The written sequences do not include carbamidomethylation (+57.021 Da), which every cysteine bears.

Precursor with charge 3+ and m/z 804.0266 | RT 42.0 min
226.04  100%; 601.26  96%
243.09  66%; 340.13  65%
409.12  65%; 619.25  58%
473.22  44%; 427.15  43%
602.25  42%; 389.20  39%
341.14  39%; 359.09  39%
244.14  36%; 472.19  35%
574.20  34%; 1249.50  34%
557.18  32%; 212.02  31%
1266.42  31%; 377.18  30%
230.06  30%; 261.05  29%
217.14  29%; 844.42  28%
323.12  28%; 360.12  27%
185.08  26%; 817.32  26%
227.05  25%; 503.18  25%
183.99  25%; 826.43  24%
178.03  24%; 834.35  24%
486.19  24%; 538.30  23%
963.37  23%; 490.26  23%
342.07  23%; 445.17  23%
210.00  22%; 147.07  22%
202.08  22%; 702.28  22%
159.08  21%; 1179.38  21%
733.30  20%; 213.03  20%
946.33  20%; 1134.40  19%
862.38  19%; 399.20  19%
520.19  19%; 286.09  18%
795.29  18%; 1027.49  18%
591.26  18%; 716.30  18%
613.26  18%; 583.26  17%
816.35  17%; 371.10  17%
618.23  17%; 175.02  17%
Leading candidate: QTFLEPQNSVSSEETDDNKQN, almost certain
Calculated monoisotopic mass: 2409.0568 Da
Precursor error: +0.5 ppm
Bonds covered: 15 of 20
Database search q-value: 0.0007
Observed mass: 2409.058 Da
Peaks accounted for:
a2: 202.08
b2-18: 212.02
b2: 230.06
y2-18: 243.09
y2: 261.05
b3-18: 359.09
y3-18: 371.10
b3: 377.18
y3: 389.20
b4-18: 472.19
b4-17: 473.22
y4-17: 486.19
b4: 490.26
y4: 503.18
a5: 591.26
b5-18 or y5-17: 601.26
y5: 618.23
b5: 619.25
b6: 716.30
y6: 733.30
y7-18 or a7: 816.35
y7-17: 817.32
b7-18: 826.43
y7: 834.35
b7: 844.42
y8-17: 946.33
y8: 963.37
b9-18: 1027.49
y10: 1179.38
y11: 1266.42

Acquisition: Peptides were generated by digestion with trypsin. The technique used to fragment the peptides was HCD. Fragment m/z values are accurate only to about 0.5.